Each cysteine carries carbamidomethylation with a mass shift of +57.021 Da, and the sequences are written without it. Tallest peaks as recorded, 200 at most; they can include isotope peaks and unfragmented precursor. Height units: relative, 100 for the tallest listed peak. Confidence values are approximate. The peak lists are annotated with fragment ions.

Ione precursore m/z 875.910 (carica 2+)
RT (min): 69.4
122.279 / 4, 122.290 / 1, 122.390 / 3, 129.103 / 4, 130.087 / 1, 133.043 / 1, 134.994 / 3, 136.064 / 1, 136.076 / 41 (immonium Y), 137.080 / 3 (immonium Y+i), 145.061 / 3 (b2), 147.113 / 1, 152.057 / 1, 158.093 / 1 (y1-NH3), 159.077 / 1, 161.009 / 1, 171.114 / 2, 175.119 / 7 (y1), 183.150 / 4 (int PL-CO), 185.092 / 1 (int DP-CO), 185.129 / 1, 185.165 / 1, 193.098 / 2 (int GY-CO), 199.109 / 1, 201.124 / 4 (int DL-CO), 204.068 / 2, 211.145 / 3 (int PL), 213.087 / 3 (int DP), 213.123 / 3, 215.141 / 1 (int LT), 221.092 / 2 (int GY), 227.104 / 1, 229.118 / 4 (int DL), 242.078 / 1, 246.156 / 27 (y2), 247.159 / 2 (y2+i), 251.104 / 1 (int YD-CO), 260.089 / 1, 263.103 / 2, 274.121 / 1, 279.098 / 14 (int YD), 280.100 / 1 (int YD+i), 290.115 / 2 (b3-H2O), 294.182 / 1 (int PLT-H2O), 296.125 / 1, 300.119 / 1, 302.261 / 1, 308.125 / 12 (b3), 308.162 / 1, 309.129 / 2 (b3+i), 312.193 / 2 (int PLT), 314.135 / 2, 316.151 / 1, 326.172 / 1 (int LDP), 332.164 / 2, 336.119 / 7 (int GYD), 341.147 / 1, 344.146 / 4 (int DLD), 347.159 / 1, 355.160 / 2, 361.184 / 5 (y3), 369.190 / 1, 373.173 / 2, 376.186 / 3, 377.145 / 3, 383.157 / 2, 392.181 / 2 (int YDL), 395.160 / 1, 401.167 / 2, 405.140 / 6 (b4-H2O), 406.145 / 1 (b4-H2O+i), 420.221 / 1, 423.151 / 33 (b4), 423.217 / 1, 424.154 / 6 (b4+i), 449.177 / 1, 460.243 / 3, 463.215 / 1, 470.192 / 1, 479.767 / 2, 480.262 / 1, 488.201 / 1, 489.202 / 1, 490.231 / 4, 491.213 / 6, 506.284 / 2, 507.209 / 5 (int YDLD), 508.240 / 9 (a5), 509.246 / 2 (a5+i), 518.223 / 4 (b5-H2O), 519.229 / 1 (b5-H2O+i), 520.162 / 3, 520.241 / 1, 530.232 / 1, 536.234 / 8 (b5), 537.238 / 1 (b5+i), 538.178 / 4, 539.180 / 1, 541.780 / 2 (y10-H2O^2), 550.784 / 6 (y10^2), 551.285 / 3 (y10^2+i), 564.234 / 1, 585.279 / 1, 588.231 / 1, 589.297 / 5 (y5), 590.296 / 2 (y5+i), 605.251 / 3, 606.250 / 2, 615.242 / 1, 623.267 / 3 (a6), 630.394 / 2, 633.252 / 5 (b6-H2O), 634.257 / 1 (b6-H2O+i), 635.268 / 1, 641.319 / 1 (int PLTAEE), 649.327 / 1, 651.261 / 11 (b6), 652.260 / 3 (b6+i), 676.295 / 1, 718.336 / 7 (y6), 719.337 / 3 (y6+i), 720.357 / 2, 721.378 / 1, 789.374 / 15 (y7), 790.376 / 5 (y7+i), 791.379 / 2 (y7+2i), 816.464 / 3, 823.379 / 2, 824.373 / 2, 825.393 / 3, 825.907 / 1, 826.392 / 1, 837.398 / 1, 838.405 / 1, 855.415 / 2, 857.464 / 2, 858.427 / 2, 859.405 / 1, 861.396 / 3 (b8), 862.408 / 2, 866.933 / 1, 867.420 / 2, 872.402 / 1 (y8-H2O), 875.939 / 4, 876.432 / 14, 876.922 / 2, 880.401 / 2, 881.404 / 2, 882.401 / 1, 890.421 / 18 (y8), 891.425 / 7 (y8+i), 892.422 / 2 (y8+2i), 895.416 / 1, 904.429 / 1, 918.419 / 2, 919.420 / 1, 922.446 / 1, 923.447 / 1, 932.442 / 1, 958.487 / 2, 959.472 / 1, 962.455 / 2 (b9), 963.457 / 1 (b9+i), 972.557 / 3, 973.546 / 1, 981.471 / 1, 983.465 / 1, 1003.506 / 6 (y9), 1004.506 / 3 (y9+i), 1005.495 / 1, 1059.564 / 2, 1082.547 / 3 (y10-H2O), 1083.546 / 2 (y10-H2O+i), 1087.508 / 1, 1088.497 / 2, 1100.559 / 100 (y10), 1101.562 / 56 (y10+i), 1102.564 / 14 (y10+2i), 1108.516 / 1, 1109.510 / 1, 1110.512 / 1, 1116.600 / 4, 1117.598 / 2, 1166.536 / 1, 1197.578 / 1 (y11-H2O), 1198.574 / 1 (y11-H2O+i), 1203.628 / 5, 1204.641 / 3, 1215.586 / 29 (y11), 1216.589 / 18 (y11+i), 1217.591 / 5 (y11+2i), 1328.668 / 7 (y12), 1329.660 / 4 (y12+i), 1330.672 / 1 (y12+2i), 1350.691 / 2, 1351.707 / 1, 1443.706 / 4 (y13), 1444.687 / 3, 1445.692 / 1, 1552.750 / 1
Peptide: SGYDLDPLTAEEVDAR
ID confidence: 99%
Modified residues: none; Elemental formula: C74H115N19O30; Monoisotopic mass: 1749.8057 Da; Intensity explained: 73%; Source protein: Peptide-methionine (R)-S-oxide reductase (Esi_0075_0020, D7G6H6); Neutral mass: 1749.805 Da

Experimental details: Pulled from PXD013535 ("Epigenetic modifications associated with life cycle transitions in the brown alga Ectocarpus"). This one is from Ectocarpus siliculosus. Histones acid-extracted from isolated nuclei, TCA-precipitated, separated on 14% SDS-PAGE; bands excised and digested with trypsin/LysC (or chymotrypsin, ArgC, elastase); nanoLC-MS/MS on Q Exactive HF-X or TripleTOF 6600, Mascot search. Sample conditions: strain: Ec32; material: histones from isolated nuclei; extract: acid-extracted histones, SDS-PAGE gel band, protease digest. Protease: trypsin. Fragmentation: HCD; instrument: Q Exactive HF-X.